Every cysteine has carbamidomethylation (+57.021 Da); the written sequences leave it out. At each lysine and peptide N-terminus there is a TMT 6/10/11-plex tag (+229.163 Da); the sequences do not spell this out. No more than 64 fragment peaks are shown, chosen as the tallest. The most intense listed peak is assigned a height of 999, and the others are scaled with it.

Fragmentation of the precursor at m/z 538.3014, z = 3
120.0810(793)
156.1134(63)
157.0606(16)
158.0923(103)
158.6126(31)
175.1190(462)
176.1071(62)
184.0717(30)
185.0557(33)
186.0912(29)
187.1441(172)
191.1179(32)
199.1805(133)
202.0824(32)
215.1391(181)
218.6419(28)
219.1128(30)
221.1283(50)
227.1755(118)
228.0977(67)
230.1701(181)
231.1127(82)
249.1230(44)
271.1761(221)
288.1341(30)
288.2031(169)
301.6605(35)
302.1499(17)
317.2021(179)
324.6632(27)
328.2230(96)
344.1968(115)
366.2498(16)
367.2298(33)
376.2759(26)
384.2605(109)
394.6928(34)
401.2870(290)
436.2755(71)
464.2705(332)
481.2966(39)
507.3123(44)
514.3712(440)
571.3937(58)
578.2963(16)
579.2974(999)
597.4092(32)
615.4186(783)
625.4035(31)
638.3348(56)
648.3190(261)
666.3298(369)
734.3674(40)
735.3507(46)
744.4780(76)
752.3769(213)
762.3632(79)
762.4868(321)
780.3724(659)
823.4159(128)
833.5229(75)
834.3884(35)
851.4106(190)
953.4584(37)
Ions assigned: 175.1190 -> y1, 288.2031 -> y2, 401.2870 -> y3, 514.3712 -> y4, 615.4186 -> y5, 762.4868 -> y6, 833.5229 -> y7, 317.2021 -> b1, 464.2705 -> b2, 579.2974 -> b3, 666.3298 -> b4, 780.3724 -> b5, 851.4106 -> b6, 158.0923 -> y1-NH3, 271.1761 -> y2-NH3, 384.2605 -> y3-NH3, 597.4092 -> y5-H2O, 744.4780 -> y6-H2O, 648.3190 -> b4-H2O, 762.3632 -> b5-H2O, 834.3884 -> b6-NH3, 436.2755 -> a2, 638.3348 -> a4, 752.3769 -> a5, 823.4159 -> a6, 184.0717 -> SN-H2O internal, 187.1441 -> TL-CO internal, 191.1179 -> AF-CO internal, 199.1805 -> LL-CO internal, 202.0824 -> SN internal, 215.1391 -> TL internal, 219.1128 -> AF internal, 221.1283 -> FT-CO internal, 227.1755 -> LL internal, 231.1127 -> FT-H2O internal, 249.1230 -> FT internal, 328.2230 -> TLL internal, 120.0810 -> imm F, 230.1701 -> cleaved tag
Likeliest peptide: SFDSNAFTLLLR
Est. probability: 0.99
Other candidates: none in contention
Mods: only the fixed ones | Formula: C71[13C]4H118N17[15N]O21 | Bond coverage: 11 of 11 | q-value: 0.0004 | Taxon: Homo sapiens | Observed mass: 1611.882 Da | Residues whose order the peaks leave open: none

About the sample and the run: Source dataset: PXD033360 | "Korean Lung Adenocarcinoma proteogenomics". Source organism: Homo sapiens. Sample conditions: material: lung tissue; clinical group: never-smoker lung adenocarcinoma without EGFR or ALK alteration; extract: tryptic peptides, high-pH reversed-phase fraction, global proteome; fraction: 20. Enzyme used for proteolysis: trypsin. Note that the data were acquired on Q Exactive with HCD fragmentation.